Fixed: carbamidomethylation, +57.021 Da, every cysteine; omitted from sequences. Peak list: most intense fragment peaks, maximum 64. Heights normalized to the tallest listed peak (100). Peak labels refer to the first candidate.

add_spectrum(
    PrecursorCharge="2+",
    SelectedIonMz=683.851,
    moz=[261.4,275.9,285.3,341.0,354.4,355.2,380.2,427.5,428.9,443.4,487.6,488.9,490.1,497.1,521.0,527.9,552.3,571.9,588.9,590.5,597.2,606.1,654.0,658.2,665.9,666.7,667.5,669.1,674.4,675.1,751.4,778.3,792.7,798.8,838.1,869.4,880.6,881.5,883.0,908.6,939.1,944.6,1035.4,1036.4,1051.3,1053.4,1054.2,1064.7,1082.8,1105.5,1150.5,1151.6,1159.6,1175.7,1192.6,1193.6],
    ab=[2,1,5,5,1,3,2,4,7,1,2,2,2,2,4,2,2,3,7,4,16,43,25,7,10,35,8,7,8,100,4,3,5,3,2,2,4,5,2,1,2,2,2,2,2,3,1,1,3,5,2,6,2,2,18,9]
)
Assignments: 1082.8 [y9]; 606.1 [y10²⁺]; 285.3 [b2]; 751.4 [b6]; 880.6 [b7]; 1192.6 [b10]; 597.2 [b10²⁺ or y10-H2O²⁺]; 675.1 [p-H2O²⁺]; 1193.6 [b10 13C]
Peptide call: RQHEAEEGVRR
Posterior probability: 0.50
Close rivals: RRQHEAEEGVR, probability 0.45

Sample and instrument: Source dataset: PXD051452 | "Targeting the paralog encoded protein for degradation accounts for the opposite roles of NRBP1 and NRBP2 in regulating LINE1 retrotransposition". Source organism: Homo sapiens. Cleaved with trypsin. Expect fragment mass errors of up to 0.5 m/z.